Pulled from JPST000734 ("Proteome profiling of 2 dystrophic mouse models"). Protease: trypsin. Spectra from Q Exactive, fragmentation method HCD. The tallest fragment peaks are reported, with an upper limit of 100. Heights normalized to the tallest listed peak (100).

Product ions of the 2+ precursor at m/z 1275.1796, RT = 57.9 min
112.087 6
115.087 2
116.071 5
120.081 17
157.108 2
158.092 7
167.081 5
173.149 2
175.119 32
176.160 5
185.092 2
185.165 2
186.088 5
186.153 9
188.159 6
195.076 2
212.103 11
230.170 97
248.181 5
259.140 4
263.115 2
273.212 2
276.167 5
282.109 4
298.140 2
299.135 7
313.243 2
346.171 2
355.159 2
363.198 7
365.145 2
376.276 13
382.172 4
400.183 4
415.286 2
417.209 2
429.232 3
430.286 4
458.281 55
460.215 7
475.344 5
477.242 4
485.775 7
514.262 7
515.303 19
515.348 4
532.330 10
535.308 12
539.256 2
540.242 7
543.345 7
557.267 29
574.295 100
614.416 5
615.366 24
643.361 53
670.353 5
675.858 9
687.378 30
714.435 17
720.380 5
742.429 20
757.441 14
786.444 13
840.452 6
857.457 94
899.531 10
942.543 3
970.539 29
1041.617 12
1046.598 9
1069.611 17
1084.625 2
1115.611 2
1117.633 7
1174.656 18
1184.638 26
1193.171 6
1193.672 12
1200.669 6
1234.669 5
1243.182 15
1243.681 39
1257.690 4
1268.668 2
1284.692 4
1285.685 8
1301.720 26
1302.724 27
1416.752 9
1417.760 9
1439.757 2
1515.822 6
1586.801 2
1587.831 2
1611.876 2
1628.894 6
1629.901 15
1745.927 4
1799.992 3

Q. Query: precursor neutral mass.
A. Evaluating 2 × (m/z − 1.00728) gives 2548.345 Da.

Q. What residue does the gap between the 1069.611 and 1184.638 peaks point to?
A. Measured gap 115.027 versus residue mass 115.027: a match to aspartate (D).

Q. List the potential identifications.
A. (tmt)-K(succ)GQVDLVDTM(ox)AFLVIPNSTR
Confidence: strong, 90%

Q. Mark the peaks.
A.
574.295 → y(5)
230.170 → tag ion
857.457 → b(5)
458.281 → b(1)
643.361 → b(3)
1243.681 → p-CH4SO^2 M+1
175.119 → y(1)
687.378 → y(6)
557.267 → y(5)-NH3
970.539 → b(6)
1302.724 → y(12)-CH4SO M+1
1301.720 → y(12)-CH4SO
1184.638 → b(8)
615.366 → a(3)
742.429 → b(4)
515.303 → b(2)
120.081 → imm(F)
1069.611 → b(7)
714.435 → a(4)
1243.182 → p-CH4SO^2
786.444 → y(7)
1041.617 → a(7)
212.103 → internal-PN
899.531 → y(8)
1417.760 → y(13)-CH4SO M+1
1046.598 → y(9)
1416.752 → y(13)-CH4SO
1285.685 → b(9)
299.135 → internal-PNS
1117.633 → y(10)
158.092 → y(1)-NH3
460.215 → y(4)-NH3
363.198 → y(3)
1200.669 → y(11)-CH4SO
1515.822 → y(14)-CH4SO
112.087 → imm(R-NH3)
1628.894 → y(15)-CH4SO
276.167 → y(2)
670.353 → y(6)-NH3
186.088 → internal-GQ
259.140 → y(2)-NH3
400.183 → internal-GQVD
430.286 → a(1)
477.242 → y(4)
1257.690 → a(9)
429.232 → internal-LVDT
942.543 → a(6)
157.108 → y(1)-H2O
346.171 → y(3)-NH3
1439.757 → b(11)-CH4SO
1268.668 → b(9)-NH3